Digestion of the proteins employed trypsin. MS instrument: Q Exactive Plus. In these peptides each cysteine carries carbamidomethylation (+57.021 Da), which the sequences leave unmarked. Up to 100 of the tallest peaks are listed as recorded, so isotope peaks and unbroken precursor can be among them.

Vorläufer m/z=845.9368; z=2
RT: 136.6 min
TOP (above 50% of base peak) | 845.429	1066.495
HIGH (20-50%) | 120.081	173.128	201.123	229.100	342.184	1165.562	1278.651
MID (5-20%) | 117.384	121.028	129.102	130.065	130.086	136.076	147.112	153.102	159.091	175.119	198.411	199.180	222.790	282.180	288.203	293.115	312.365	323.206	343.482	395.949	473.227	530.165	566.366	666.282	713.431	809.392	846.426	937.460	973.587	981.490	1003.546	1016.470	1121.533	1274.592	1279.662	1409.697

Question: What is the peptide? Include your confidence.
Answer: LAPMLVEQCVDFIR
Probability correct: 99%
Lower-ranked matches: none

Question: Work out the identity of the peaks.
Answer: 1066.495 is y8+; 342.184 is int(PML); 1165.562 is y9+; 120.081 is immonium F; 1278.651 is y10+; 809.392 is y6+; 937.460 is y7+; 175.119 is y1+; 282.180 is b3+; 1409.697 is y11+; 1279.662 is y10+ 13C; 288.203 is y2+